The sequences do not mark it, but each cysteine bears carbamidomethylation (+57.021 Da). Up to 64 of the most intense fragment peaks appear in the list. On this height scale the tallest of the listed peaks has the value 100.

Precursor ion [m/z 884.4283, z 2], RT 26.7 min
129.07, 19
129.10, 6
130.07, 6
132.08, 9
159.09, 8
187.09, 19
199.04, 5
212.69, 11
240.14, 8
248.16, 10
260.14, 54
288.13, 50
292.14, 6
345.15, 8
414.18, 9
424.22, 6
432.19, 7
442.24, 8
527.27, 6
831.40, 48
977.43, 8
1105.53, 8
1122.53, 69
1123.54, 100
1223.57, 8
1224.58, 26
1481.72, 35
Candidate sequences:
  TWGSLTPGHPEYGHTK: very strong, 99%
Monoisotopic mass: 1766.8376 Da; Precursor error: +2.5 ppm; Order not shown by the fragments: T1-W2, P7-H9, P10-Y12, G13-H14, T15-K16
Interpreted peaks:
1122.53 y10
260.14 a2
288.13 b2
831.40 y7
248.16 y2
414.18 b4-H2O
1223.57 y11
345.15 b3
442.24 y4
159.09 W immonium
432.19 b4
527.27 b5-H2O
292.14 internal PGH
129.10 y1-H2O

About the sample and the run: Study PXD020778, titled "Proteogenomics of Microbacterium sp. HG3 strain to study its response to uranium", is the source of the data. Sampled organism(s): Microbacterium sp. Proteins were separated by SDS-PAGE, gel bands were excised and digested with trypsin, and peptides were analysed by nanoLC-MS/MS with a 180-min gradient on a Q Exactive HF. Sample details: strain: HG3. The proteins underwent trypsin digestion. Data acquired on Q Exactive HF.